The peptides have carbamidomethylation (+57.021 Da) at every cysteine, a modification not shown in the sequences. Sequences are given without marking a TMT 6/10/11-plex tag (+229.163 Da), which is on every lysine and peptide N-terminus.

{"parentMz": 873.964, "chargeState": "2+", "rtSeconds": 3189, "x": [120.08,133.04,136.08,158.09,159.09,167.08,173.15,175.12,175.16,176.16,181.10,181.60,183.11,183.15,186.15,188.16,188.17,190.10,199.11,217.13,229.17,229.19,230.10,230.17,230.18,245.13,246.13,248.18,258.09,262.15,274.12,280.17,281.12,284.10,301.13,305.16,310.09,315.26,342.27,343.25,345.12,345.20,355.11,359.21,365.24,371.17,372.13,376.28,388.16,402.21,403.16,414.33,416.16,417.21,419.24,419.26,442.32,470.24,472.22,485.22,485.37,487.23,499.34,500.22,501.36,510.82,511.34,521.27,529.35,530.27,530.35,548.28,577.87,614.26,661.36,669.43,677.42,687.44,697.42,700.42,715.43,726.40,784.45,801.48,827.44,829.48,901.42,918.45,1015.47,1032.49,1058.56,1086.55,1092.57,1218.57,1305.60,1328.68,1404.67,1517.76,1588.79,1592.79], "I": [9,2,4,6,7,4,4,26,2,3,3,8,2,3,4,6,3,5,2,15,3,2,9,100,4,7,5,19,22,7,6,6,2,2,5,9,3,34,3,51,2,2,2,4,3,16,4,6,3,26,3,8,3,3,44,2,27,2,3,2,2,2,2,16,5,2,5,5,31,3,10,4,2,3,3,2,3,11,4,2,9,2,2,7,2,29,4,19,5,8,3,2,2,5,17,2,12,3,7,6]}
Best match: LVSWNPCLEPFR
Match confidence: near certain
Modifications: only the fixed ones
Elemental formula: C78[13C]4H124N19[15N]O20S
Bond coverage: 9 of 11
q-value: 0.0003
Protein: Biotinidase (Btd, Q5FVF9)
Taxon: Rattus norvegicus
Order not shown by the fragments: P6-C7, P10-F11
Annotation: 120.08 (imm. F) | 133.04 (imm. C(cam)) | 158.09 (y1-NH3) | 159.09 (imm. W) | 175.12 (y1) | 217.13 (int(PF-CO)) | 230.10 (int(PC-CO)) | 230.17 (intact tag) | 245.13 (int(PF)) | 246.13 (int(SW-CO)) | 258.09 (int(PC)) | 274.12 (int(SW)) | 301.13 (int(WN)) | 305.16 (y2-NH3) | 315.26 (a1) | 343.25 (b1) | 371.17 (int(PCL)) | 372.13 (int(NPC)) | 388.16 (int(SWN)) | 402.21 (y3-NH3) | 403.16 (int(CLE)) | 414.33 (a2) | 419.24 (y3) | 442.32 (b2) | 485.22 (int(SWNP)) | 487.23 (int(VSWN)) | 500.22 (int(PCLE)) | 501.36 (a3) | 511.34 (b3-H2O) | 529.35 (b3) | 530.27 (y4-H2O) | 548.28 (y4) | 661.36 (y5) | 687.44 (a4) | 697.42 (b4-H2O) | 715.43 (b4) | 801.48 (a5) | 829.48 (b5) | 901.42 (y7-NH3) | 918.45 (y7) | 1015.47 (y8-NH3) | 1032.49 (y8) | 1058.56 (a7) | 1086.55 (b7) | 1218.57 (y9) | 1305.60 (y10) | 1328.68 (b9) | 1404.67 (y11)

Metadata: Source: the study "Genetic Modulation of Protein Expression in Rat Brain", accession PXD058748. Material from Rattus norvegicus was analysed. Recorded for this sample: material: whole brain. Proteins were proteolysed with trypsin. Spectra were acquired by HCD fragmentation; the instrument was Orbitrap Fusion.